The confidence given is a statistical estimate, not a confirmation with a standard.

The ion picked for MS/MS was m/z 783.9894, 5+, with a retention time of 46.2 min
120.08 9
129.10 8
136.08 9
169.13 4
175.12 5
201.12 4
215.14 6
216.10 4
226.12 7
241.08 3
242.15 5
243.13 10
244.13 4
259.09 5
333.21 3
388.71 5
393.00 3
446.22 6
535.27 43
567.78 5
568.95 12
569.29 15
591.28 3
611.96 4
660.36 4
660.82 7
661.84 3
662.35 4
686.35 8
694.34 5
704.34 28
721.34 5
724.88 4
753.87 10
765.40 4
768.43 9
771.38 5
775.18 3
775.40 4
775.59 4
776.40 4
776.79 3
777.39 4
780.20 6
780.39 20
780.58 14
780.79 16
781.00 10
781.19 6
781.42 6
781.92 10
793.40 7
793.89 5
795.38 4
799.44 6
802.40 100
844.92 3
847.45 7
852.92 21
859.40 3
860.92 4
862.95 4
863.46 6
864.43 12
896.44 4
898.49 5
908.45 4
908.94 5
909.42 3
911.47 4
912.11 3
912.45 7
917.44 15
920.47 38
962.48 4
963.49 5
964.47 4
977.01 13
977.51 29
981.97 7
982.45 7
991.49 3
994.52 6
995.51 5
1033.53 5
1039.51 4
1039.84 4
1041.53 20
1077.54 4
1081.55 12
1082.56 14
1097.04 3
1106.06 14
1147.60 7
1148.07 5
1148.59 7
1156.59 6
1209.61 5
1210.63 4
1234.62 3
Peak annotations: 175.12: y1 +R, 776.40: y6, 388.71: y6 2+, 446.22: y7 2+ +D, 567.78: y9 2+ +KD, 660.82: y10 2+ +W, 704.34: y11 2+ +S, 753.87: y12 2+ +V, 802.40: y13 2+ +P, 535.27: y13 3+, 852.92: y14 2+ +T, 568.95: y14 3+, 917.44: y15 2+ +E, 611.96: y15 3+, 981.97: y16 2+ +E, 1039.51: y26 3+, 244.13: b2 +DK, 686.35: b6, 799.44: b7 +I, 898.49: b8 +V, 660.36: b12 2+, 724.88: b13 2+ +E, 781.42: b14 2+ +L, 862.95: b15 2+ +Y, 920.47: b16 2+ +D, 977.01: b17 2+ +L, 1041.53: b18 2+ +E, 1106.06: b19 2+ +E, 1156.59: b20 2+ +T, 771.38: b20 3+, 1209.61: b31 3+, 793.40: y13-H2O 2+, 793.89: y13-NH3 2+, 908.45: y15-H2O 2+, 908.94: y15-NH3 2+, 226.12: b2-H2O, 911.47: b16-H2O 2+, 1097.04: b19-H2O 2+, 1148.07: b20-NH3 2+, 780.20: prec-H2O 5+, 780.39: prec-NH3 5+, 215.14: internal EL-CO, 216.10: internal SQ, 241.08: internal EE-H2O, 243.13: internal EL, 259.09: internal EE, 136.08: Y immonium, 569.29: y14 3+ M+1, 781.92: b14 2+ M+1, 863.46: b15 2+ M+1, 977.51: b17 2+ M+1
Peptide call: DKSQQVIVQGVHELYDLEETPVSWKDDTERTNR isolated at M+1, fairly confident, 90%
Chemical formula: C168H264N48O60 | Calculated mass: 3913.9082 Da | Cleavages seen: 21 of 32 | Neutral mass: 3914.911 Da (M+1 peak) | Order taken from the database: D1-K2, S3-V6, Q9-H12, K25-D26, T28-T31

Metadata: The biological material was derived from Homo sapiens. Cleavage enzyme: trypsin. The fragments were produced by HCD.